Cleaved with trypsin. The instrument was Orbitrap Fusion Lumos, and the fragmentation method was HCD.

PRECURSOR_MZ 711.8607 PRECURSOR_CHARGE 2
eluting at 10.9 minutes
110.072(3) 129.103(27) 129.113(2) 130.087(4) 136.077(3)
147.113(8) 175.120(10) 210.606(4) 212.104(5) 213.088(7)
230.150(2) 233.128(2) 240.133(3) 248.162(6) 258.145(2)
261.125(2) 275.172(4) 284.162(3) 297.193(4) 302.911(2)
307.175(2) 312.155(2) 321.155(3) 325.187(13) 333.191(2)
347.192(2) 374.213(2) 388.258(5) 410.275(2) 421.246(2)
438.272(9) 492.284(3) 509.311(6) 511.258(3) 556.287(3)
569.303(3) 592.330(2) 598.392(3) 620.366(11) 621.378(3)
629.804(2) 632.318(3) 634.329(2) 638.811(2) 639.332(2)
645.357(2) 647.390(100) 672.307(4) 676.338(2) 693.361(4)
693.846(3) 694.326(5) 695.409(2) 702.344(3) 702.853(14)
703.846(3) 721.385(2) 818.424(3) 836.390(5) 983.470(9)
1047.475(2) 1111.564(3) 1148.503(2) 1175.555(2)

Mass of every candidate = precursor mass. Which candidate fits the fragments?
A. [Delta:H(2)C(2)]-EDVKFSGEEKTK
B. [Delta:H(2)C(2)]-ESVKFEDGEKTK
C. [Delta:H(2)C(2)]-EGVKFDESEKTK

[Delta:H(2)C(2)]-EGVKFDESEKTK (C). The b and y ion matches total 6 for A, 6 for B and 15 for C.

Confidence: 85%
Fragment annotation:
129.103 y1-H2O
130.087 y1-NH3
147.113 y1
213.088 b2
230.150 y2-H2O
248.162 y2
284.162 a3
312.155 b3
556.287 y9++
569.303 b5-H2O
592.330 y5
629.804 b11-H2O++
634.329 y11++
638.811 b11++
702.344 b6
702.853 precursor-H2O++
721.385 y6
836.390 y7
983.470 y8
1047.475 b9
1111.564 y9
1175.555 b10